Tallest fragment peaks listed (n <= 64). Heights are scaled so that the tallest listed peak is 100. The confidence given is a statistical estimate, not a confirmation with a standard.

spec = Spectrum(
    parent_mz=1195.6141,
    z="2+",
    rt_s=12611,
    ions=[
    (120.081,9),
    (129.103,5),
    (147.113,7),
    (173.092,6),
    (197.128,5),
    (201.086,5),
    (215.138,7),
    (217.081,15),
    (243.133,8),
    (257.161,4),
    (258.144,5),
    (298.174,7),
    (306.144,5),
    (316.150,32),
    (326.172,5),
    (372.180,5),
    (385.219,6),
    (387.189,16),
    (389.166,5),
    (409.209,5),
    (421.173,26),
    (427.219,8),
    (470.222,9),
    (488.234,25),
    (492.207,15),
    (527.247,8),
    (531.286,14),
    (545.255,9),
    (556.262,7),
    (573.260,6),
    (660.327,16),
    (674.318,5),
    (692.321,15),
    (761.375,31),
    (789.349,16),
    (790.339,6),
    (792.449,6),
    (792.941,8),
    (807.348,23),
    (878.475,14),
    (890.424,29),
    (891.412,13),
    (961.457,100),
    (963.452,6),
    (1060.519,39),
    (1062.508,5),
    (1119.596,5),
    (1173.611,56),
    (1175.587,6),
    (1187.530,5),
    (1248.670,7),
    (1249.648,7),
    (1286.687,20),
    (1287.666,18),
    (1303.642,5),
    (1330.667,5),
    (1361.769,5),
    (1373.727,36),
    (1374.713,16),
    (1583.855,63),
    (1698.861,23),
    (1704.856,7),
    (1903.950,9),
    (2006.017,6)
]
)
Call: TDVATGFDPLSLLVAETEQQQK - secure
Modified residues: none
Molecular formula: C104H168N26O38
Calculated monoisotopic mass: 2389.2013 Da
Mass error: +5.2 ppm
Intensity explained: 76%
Protein: C-myc promoter-binding protein (DENND4A, Q7Z401)
Location: 1161-1182
Protein's organism: Homo sapiens
Stretches of unproven order: T1-D2, P9-L10
Fragment ions:
* 147.113 = y1
* 531.286 = y4
* 660.327 = y5
* 761.375 = y6
* 890.424 = y7
* 961.457 = y8
* 1060.519 = y9
* 1173.611 = y10
* 1286.687 = y11
* 1373.727 = y12
* 1583.855 = y14
* 792.449 = y14^2
* 1698.861 = y15
* 217.081 = b2
* 316.150 = b3
* 387.189 = b4
* 488.234 = b5
* 545.255 = b6
* 692.321 = b7
* 807.348 = b8
* 1330.667 = b13
* 129.103 = y1-H2O
* 257.161 = y2-H2O
* 258.144 = y2-NH3
* 385.219 = y3-H2O
* 470.222 = b5-H2O
* 527.247 = b6-H2O
* 674.318 = b7-H2O
* 789.349 = b8-H2O
* 173.092 = int AT
* 201.086 = int AE
* 298.174 = int PLS
* 306.144 = int TGF
* 326.172 = int DPL
* 421.173 = int TGFD
* 120.081 = immonium F

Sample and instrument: Organism of origin: Homo sapiens. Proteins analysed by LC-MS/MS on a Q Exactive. Experimental condition: method: Q Exactive, LC-MS/MS. Digest: trypsin. How were the ions fragmented? By HCD.